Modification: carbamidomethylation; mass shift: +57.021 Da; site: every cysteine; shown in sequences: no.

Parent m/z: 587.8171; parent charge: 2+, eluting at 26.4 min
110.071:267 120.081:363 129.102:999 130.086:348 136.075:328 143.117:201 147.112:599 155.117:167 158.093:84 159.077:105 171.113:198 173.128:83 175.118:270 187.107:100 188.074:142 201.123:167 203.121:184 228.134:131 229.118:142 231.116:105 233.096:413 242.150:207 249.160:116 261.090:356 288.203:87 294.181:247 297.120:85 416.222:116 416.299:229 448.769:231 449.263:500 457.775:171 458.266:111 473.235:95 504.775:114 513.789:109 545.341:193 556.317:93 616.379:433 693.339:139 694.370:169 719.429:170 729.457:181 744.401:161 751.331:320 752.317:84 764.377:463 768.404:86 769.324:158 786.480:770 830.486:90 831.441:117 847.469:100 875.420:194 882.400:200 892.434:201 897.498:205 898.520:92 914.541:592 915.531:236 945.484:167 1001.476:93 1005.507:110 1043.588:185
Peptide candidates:
* MEQGLAELRK | 99%
Chemical formula: C49H87N15O16S; Mass error: +1.7 ppm; Intensity explained: 45%; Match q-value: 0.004; Neutral mass: 1173.620 Da; Order not shown by the fragments: L8-R9
Fragment assignments:
* 129.102 = y1-H2O
* 130.086 = y1-NH3
* 147.112 = y1
* 233.096 = a2
* 242.150 = internal GLA
* 261.090 = b2
* 416.299 = y3
* 448.769 = y8-H2O²⁺
* 449.263 = y8-NH3²⁺
* 457.775 = y8²⁺
* 545.341 = y4
* 616.379 = y5
* 729.457 = y6
* 786.480 = y7
* 914.541 = y8
* 1043.588 = y9

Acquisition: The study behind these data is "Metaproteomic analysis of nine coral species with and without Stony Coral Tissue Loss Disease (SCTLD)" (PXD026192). The sample: organism: Meandrina meandrites; material: coral nubbin (tissue with skeleton). Peptides were produced with trypsin as the protease. The instrument in this experiment was Orbitrap Fusion Lumos.